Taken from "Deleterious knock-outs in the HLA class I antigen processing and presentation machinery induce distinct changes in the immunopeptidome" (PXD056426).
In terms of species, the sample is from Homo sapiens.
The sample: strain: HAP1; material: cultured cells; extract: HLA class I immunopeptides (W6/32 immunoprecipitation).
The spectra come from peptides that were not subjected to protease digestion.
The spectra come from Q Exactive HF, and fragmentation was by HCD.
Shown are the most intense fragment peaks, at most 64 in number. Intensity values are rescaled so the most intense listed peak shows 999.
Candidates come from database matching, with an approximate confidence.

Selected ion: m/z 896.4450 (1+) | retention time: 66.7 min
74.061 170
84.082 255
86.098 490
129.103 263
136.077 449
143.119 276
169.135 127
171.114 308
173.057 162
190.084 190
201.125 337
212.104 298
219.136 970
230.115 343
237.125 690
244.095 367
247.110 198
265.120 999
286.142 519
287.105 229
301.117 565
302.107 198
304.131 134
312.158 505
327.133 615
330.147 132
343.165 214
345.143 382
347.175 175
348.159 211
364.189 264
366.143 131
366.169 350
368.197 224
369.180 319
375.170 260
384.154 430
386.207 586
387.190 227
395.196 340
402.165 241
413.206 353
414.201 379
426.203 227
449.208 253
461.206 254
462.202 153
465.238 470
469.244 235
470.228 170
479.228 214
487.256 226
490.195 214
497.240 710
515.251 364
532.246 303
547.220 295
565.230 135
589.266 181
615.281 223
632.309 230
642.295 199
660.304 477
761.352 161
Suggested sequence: GLDGATYTV
Assignment confidence: confident
Mods: none
Formula: C39H61N9O15
Theoretical neutral mass: 895.4287 Da
Error: +10.1 ppm
Explained intensity: 45%
Cleavages seen: 6 of 8
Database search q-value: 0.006
Protein: Semaphorin-4C (SEMA4C, Q9C0C4)
Location: 430-438
Order not shown by the fragments: G1-L2, T8-V9
Peaks accounted for: immonium T at 74.061, immonium L/I at 86.098, immonium Y at 136.077, a(2) at 143.119, b(2) at 171.114, y(2)-H2O at 201.125, internal GAT-H2O at 212.104, y(2) at 219.136, internal GAT at 230.115, internal DGA at 244.095, b(3) at 286.142, b(4) at 343.165, internal DGAT at 345.143, internal TYT-H2O at 348.159, y(3)-H2O at 364.189, internal TYT at 366.169, a(5) at 386.207, b(5) at 414.201, y(4)-H2O at 465.238, a(6) at 487.256, b(6)-H2O at 497.240, b(6) at 515.251, b(7)-H2O at 660.304, b(8)-H2O at 761.352